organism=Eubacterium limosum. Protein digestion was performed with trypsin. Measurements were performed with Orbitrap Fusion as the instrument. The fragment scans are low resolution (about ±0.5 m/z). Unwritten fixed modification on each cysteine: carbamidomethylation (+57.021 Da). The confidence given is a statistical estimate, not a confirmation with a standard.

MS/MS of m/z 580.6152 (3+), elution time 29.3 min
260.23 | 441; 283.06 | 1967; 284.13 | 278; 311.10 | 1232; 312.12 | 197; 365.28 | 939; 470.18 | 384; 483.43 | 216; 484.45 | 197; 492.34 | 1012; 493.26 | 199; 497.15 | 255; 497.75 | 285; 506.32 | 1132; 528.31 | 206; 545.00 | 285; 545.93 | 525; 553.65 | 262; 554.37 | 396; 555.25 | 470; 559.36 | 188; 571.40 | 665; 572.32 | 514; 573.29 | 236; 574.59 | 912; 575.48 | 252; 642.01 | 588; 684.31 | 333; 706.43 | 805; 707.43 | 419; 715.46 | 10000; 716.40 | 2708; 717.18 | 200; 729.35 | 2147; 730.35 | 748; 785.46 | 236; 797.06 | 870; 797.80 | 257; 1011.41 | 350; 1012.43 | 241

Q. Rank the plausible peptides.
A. FYFDTHTVPQEDLK
Probability correct: 0.99

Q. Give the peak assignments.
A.
- y2, 260.23
- a2, 283.06
- b2, 311.10
- y6 2+, 365.28
- b8 2+, 506.32
- precursor-H2O 3+, 574.59
- y11 2+, 642.01
- y12-H2O 2+, 706.43
- y12 2+, 715.46
- y6, 729.35
- y6 isotope, 730.35
- y13 2+, 797.06
- b8, 1011.41
- b8 isotope, 1012.43

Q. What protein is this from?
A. Peptidase M16 (B2M23_10215, A0AAC9W358), residues 567 to 580 (not unique: other genes encoding it, 1).

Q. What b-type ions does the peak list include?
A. b2 and b8.

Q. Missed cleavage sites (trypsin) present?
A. None were missed.

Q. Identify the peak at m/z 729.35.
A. Peak m/z 729.35 -> y6: the last 6 residues (PQEDLK), charge 1+.